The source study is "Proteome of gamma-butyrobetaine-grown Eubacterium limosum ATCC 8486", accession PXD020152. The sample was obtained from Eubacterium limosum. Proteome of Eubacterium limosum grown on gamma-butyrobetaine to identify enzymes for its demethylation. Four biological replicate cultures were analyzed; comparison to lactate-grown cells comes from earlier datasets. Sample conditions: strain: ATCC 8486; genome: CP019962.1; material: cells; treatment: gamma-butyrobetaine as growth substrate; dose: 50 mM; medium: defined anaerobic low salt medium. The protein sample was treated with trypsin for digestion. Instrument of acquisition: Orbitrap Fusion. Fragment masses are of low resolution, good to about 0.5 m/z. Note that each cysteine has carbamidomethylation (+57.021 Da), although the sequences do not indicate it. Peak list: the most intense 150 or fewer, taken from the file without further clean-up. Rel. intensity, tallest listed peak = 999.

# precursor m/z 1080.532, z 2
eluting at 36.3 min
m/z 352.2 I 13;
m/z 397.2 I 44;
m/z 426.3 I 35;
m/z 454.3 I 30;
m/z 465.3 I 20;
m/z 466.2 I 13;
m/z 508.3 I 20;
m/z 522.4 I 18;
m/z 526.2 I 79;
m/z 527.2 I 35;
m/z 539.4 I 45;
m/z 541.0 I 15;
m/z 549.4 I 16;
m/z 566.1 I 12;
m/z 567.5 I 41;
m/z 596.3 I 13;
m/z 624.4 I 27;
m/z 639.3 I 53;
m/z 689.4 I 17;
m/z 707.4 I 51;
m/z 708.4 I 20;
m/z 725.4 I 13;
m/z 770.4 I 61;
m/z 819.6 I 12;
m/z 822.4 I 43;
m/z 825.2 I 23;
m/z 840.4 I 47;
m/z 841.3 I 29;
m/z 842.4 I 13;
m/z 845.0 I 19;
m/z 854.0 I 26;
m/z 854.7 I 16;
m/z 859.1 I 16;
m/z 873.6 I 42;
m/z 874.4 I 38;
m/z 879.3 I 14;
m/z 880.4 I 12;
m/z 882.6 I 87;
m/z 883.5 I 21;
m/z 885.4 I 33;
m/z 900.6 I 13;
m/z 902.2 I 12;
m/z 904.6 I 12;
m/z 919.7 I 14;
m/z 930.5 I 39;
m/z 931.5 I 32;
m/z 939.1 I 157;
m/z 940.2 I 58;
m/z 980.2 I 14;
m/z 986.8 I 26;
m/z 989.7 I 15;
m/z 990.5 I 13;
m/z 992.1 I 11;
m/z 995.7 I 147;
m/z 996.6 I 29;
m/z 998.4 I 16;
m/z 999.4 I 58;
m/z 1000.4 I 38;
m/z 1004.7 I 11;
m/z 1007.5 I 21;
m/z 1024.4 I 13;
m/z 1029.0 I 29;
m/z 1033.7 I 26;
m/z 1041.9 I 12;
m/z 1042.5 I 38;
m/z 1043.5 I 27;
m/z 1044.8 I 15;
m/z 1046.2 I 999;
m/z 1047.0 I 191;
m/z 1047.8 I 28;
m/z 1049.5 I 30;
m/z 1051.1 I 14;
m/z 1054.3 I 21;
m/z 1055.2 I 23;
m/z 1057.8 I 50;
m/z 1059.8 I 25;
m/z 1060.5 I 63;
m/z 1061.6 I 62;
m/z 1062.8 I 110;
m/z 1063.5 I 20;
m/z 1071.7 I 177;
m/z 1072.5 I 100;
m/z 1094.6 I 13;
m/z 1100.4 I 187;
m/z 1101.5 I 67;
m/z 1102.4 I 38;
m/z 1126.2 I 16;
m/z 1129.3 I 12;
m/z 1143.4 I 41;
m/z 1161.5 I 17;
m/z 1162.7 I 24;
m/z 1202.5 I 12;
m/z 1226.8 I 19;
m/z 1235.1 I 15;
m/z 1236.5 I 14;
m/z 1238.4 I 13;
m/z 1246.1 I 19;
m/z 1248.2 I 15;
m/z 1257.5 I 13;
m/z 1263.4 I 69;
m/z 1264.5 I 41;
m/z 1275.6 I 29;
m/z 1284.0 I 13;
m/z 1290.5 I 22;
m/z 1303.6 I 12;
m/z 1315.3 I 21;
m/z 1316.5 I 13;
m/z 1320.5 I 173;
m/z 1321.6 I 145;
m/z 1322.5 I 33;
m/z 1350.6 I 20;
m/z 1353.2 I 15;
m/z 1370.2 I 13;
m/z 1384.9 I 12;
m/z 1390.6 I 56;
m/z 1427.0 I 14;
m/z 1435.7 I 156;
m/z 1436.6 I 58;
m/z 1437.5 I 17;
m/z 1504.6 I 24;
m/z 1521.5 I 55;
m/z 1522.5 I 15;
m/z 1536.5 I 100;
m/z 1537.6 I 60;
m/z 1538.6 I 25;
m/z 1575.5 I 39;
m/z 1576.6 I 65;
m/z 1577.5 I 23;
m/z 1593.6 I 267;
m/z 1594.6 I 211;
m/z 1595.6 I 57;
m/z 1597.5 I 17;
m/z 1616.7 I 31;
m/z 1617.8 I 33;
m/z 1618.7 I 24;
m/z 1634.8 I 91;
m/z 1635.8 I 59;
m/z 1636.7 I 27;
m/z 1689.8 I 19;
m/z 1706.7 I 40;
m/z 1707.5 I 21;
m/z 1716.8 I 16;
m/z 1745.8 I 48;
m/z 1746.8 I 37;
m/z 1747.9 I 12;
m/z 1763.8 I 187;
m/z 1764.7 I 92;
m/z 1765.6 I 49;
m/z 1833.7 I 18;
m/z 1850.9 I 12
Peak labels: 426.3 [a5]; 454.3 [b5]; 526.2 [y4]; 527.2 [y4 isotope]; 539.4 [a6]; 567.5 [b6]; 624.4 [b7]; 639.3 [y5]; 707.4 [b8-H2O]; 708.4 [b8-H2O isotope]; 770.4 [y6]; 822.4 [b9-H2O]; 840.4 [b9]; 841.3 [b9 isotope]; 854.0 [y15^2+]; 882.6 [y16^2+]; 885.4 [y7]; 939.1 [y17^2+]; 995.7 [y18^2+]; 999.4 [y8]; 1000.4 [y8 isotope]; 1042.5 [b11-H2O]; 1043.5 [b11-H2O isotope]; 1060.5 [b11]; 1071.7 [parent-H2O^2+]; 1100.4 [y9]; 1101.5 [y9 isotope]; 1263.4 [y10]; 1264.5 [y10 isotope]; 1275.6 [b13]; 1320.5 [y11]; 1321.6 [y11 isotope]; 1390.6 [b14]; 1435.7 [y12]; 1436.6 [y12 isotope]; 1504.6 [b15-NH3]; 1536.5 [y13]; 1537.6 [y13 isotope]; 1575.5 [y14-H2O]; 1576.6 [y14-NH3]; 1577.5 [y14-NH3 isotope]; 1593.6 [y14]; 1594.6 [y14 isotope]; 1616.7 [b16-H2O]; 1617.8 [b16-NH3]; 1618.7 [b16-NH3 isotope]; 1634.8 [b16]; 1635.8 [b16 isotope]; 1706.7 [y15]; 1707.5 [y15 isotope]; 1763.8 [y16 or b17]
Suggested sequence: GILLGLGTDGYTNDMIESYK
Match confidence: 0.50
Also possible: GILIGLGTDGYTNDMIESYK (0.50)
Neutral mass: 2159.049 Da